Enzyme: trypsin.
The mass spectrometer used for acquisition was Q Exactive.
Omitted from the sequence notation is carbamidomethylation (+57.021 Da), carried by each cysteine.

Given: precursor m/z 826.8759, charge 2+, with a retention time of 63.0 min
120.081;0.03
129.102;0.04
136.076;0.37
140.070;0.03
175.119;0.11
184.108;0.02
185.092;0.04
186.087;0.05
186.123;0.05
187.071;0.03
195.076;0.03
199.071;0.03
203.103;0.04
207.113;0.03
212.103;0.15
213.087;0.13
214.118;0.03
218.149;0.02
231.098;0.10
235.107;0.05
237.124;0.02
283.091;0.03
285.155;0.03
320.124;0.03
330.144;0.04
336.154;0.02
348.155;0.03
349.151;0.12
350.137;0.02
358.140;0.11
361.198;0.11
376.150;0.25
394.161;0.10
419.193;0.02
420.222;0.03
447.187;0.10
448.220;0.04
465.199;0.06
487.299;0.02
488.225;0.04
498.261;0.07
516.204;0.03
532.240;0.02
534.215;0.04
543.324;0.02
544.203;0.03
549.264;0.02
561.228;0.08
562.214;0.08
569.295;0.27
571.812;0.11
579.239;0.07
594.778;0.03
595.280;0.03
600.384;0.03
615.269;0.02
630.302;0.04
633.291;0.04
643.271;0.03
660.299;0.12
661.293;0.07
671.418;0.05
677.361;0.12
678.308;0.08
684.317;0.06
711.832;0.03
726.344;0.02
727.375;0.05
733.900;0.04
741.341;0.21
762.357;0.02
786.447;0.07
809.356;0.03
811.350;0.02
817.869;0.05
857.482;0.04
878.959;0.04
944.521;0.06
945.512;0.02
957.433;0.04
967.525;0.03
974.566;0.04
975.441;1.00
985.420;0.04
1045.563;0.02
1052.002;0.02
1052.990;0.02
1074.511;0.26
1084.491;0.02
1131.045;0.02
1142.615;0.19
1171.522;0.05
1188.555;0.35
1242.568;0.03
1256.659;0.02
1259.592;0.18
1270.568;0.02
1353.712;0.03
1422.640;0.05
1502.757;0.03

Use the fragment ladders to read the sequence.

The 2+ precursor ion, m/z 826.8759, has neutral mass 1651.737 Da.

y series, read from the C-terminus, beginning at water plus a proton (19.018):
y1 175.119: +156.101 = R
y2 361.198: +186.079 = W
y3 498.261: +137.063 = H
y4 569.295: +71.034 = A
y5 684.317: +115.022 = D
y6 741.341: +57.024 = G
y8 975.441: +234.100 = tentatively A + Y, or F + S, or H + P, order unknown
y9 1074.511: +99.070 = V
y10 1188.555: +114.044 = N
y11 1259.592: +71.037 = A
y12 1422.640: +163.048 = Y
MH+ - last y ion: 230.10 = tentatively E + T, or M + V, order unknown

b ions in order from the N-terminus, measured from a proton (1.007):
b2 231.098: +230.091 = tentatively E + T, or M + V, order unknown
b3 394.161: +163.063 = Y
b4 465.199: +71.038 = A
b5 579.239: +114.040 = N
b6 678.308: +99.069 = V

So far the sequence reads (230.091 Da)YANV(234.100 Da)GDAHWR, with masses in place of the unread parts.

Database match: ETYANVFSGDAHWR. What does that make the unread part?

Gap 230.091 -> ET (230.090)
Gap 234.100 -> FS (234.100)
Whole peptide: calculated 1651.738 Da, measured 1651.737.

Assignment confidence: 99%
Fragment annotation: 120.081 is Imm-F; 136.076 is Imm-Y; 175.119 is y1; 186.087 is internal AN; 186.123 is internal NV-CO; 187.071 is internal DA; 203.103 is a2; 207.113 is internal YA-CO; 213.087 is b2-H2O; 214.118 is internal NV; 231.098 is b2; 235.107 is internal YA; 285.155 is internal ANV; 336.154 is internal TYA; 349.151 is internal YAN; 361.198 is y2; 376.150 is b3-H2O; 394.161 is b3; 447.187 is b4-H2O; 448.220 is internal YANV; 465.199 is b4; 488.225 is y8++; 498.261 is y3; 561.228 is b5-H2O; 562.214 is b5-NH3; 569.295 is y4; 579.239 is b5; 594.778 is y10++; 595.280 is y10++ iso1; 630.302 is y11++; 660.299 is b6-H2O; 678.308 is b6; 684.317 is y5; 711.832 is y12++; 741.341 is y6; 762.357 is y13++; 811.350 is y7-NH3; 817.869 is p-H2O++; 957.433 is y8-H2O; 975.441 is y8; 1074.511 is y9; 1171.522 is y10-NH3; 1188.555 is y10; 1242.568 is y11-NH3; 1259.592 is y11; 1422.640 is y12